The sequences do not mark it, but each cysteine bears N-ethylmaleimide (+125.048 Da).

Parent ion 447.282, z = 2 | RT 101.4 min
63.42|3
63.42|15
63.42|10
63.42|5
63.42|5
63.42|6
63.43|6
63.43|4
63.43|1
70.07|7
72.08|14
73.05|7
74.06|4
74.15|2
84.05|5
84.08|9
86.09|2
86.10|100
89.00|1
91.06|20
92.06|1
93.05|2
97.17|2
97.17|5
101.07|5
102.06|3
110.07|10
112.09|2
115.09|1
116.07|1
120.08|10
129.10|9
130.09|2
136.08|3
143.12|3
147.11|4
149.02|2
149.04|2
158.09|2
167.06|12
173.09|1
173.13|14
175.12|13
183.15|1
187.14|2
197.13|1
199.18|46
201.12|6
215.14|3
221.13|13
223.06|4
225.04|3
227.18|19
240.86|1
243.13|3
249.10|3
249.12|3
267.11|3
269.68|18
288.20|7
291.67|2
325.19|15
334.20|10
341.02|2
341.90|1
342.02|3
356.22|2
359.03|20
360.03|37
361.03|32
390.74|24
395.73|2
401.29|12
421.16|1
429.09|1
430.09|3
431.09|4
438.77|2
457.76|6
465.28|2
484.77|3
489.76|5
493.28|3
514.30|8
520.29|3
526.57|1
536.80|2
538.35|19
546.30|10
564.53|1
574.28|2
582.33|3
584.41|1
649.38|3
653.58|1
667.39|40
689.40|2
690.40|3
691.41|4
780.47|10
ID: LLEHLLR, probability 0.60; LIEHILR, probability 0.40
The sequence fits with Ile and with Leu.
Neutral mass: 892.549 Da
Peak assignments for the first candidate: 175.12 (y1) | 288.20 (y2) | 401.29 (y3) | 538.35 (y4) | 269.68 (y4(2+)) | 667.39 (y5) | 334.20 (y5(2+)) | 780.47 (y6) | 390.74 (y6(2+)) | 227.18 (b2) | 356.22 (b3) | 493.28 (b4) | 158.09 (y1-NH3) | 649.38 (y5-H2O) | 325.19 (y5-H2O(2+)) | 199.18 (a2) | 465.28 (a4) | 438.77 (parent-NH3(2+)) | 215.14 (internal LE-CO) | 243.13 (internal LE) | 249.10 (internal EH-H2O) | 267.11 (internal EH) | 84.05 (imm. E-H2O) | 86.10 (imm. L/I) | 102.06 (imm. E) | 110.07 (imm. H) | 112.09 (imm. R-NH3)

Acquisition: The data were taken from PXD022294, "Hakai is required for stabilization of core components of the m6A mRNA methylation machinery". Species: Drosophila melanogaster. The sample: strain: S2R+; material: cells; genotype: control knockdown (lacZ dsRNA). Digested with trypsin. Acquisition: HCD on Q Exactive Plus.